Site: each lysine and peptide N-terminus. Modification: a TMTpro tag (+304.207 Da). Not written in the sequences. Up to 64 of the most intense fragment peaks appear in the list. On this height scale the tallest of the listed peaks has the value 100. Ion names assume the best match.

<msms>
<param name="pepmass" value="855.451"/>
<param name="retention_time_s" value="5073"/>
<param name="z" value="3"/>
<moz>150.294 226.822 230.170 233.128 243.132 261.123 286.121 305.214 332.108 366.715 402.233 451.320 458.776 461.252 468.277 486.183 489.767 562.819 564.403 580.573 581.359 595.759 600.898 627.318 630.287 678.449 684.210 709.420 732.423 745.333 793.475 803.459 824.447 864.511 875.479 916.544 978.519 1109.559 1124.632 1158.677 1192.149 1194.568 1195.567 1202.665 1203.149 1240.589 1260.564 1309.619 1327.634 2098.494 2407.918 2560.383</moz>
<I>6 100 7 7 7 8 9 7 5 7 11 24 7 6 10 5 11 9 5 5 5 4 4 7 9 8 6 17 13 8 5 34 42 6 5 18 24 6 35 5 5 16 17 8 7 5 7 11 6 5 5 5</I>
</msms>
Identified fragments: b4 (824.447); y7 (1124.632); b6 (978.519); y1 (451.320); b3 (709.420); b9-H2O (1309.619); b1 (468.277); y7²⁺ (562.819); int. PGM (286.121); y3 (678.449); whole tag (305.214); b9 (1327.634); y5 (864.511); b7 (1109.559); y2 (564.403); y4 (793.475); b8 (1240.589); b2 (581.359)
Matches:
1. YLQDPGMMSIPYADNLK: 0.99
PTMs: only the fixed ones
Formula: C103[13C]14H184N22[15N]4O33S2
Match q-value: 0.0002
Neutral mass: 2563.331 Da
Stretches of unproven order: P5-G6, P11-Y12

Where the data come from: The protein sample was treated with trypsin for digestion. Run on Orbitrap Fusion Lumos.